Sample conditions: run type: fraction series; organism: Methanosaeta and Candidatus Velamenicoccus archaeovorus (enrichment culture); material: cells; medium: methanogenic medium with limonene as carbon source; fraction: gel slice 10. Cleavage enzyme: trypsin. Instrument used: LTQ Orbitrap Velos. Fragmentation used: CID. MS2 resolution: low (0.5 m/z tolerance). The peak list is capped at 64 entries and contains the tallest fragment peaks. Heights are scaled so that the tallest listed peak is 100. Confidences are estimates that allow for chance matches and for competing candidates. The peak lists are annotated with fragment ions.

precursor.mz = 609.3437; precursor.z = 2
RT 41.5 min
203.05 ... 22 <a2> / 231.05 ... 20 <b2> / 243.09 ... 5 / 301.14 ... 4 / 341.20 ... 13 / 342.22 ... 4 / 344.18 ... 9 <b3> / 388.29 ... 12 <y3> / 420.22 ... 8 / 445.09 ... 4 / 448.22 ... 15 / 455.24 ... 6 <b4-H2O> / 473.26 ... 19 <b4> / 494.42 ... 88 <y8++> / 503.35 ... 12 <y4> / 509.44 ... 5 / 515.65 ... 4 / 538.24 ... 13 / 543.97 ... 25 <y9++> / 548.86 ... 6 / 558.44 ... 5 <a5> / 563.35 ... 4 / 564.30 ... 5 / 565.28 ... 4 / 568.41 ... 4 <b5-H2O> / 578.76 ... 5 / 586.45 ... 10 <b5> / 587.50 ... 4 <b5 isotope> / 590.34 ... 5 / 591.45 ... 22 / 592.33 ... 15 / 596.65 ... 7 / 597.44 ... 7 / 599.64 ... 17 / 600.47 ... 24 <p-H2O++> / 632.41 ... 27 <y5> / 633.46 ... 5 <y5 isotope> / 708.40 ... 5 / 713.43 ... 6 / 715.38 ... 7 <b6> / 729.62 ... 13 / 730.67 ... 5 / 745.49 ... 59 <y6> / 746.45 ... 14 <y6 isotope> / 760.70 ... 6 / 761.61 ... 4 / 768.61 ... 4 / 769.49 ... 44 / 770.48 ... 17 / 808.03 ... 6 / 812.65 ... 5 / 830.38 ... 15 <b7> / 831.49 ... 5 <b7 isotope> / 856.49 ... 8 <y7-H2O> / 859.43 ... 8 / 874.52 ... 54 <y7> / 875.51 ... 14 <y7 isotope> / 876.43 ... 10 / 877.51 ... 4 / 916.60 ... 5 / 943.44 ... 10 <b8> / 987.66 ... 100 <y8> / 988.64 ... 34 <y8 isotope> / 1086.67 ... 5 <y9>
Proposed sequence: MVLEIEDIKK (almost certain, 99%)
Theoretical neutral mass: 1216.6737 Da | Precursor mass error: -0.7 ppm | Matched intensity: 66% | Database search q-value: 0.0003 | Precursor neutral mass: 1216.673 Da